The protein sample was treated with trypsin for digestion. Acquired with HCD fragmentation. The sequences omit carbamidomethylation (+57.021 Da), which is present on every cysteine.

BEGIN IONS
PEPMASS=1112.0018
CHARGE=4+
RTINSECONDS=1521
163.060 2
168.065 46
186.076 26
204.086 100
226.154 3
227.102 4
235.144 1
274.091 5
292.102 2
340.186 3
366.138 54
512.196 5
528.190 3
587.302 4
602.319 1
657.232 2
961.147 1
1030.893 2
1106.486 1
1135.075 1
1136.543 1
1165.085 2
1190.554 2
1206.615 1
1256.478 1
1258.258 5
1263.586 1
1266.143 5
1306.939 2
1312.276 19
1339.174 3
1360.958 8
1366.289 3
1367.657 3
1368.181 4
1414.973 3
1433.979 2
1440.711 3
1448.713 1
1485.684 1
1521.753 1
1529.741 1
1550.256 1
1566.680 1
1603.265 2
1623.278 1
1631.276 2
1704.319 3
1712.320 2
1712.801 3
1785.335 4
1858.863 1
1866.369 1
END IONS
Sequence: unidentified
Observed mass: 4443.978 Da